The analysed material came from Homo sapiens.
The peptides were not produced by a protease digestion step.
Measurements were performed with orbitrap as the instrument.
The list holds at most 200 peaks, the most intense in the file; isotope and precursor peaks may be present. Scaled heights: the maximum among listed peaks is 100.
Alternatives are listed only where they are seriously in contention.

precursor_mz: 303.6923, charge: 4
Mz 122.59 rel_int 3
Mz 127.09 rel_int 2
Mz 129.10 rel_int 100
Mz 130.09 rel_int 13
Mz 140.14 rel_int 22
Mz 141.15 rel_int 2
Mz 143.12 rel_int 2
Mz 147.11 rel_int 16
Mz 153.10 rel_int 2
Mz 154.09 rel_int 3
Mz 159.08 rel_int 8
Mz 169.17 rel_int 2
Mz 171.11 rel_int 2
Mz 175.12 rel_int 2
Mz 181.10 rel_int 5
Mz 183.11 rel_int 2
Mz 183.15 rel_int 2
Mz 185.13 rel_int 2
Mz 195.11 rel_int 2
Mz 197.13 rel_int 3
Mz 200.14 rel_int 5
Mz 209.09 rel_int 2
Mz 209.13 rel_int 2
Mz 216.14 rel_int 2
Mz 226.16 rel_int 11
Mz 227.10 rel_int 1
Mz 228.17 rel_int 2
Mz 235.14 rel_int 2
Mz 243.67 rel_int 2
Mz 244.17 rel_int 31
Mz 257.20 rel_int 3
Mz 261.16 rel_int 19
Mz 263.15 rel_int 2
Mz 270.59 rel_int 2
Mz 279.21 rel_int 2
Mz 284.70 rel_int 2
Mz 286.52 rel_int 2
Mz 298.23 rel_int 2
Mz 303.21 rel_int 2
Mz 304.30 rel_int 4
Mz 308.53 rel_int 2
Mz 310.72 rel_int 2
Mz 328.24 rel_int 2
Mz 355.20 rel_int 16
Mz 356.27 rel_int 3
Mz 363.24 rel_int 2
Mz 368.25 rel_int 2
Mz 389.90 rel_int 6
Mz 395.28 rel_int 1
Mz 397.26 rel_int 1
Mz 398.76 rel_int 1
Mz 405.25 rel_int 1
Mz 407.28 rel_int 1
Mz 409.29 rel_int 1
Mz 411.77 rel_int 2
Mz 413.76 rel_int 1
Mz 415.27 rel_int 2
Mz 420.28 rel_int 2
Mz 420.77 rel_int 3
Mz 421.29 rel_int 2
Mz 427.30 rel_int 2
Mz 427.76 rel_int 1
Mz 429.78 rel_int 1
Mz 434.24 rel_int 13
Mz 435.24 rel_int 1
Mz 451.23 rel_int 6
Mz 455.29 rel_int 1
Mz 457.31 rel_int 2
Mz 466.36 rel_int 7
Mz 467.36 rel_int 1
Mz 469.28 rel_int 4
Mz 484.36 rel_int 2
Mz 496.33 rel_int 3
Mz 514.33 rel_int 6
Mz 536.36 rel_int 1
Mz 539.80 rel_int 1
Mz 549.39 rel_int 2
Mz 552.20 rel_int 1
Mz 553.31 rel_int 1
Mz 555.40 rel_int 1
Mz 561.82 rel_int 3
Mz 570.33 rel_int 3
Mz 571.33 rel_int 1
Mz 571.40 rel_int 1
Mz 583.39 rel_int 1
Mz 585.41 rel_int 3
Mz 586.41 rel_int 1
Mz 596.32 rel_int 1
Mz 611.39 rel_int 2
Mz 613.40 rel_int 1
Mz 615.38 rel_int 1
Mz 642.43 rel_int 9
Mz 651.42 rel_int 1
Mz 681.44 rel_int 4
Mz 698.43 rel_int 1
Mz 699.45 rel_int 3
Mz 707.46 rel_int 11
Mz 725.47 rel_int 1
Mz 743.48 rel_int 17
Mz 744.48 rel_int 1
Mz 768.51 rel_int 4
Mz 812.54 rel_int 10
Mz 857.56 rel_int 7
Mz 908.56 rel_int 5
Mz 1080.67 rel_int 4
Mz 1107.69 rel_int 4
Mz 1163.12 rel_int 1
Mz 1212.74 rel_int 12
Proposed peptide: SAKKVKTPQPK
Assignment confidence: 99%
Other possibilities: none
Formula: C54H98N16O15
Theoretical neutral mass: 1210.7398 Da
Precursor mass error: +0.3 ppm
Share of listed intensity explained: 53%
Backbone bonds with an ion: 8 of 10
Protein: Histone H1.3 (H1-3, P16402)
Location: 174-184
Measured neutral mass: 1210.740 Da
Order not fixed by the main ion series: S1-A2
Matched peaks:
y2^2: 122.59
y1-H2O: 129.10
y1-NH3: 130.09
y1: 147.11
b2: 159.08
y2-H2O: 226.16
y4^2: 235.14
y2: 244.17
internal AKK: 328.24
y3-NH3: 355.20
internal KKV: 356.27
b7-H2O^2: 363.24
b4-H2O: 397.26
b8-H2O^2: 411.77
b4: 415.27
b8^2: 420.77
internal AKKV: 427.30
internal KVKT: 457.31
y4: 469.28
internal KKVK: 484.36
b5-H2O: 496.33
b5: 514.33
y5: 570.33
y5 13C: 571.33
b6: 642.43
y6: 698.43
b7-H2O: 725.47
b7: 743.48
y8-NH3: 908.56
y10-NH3: 1107.69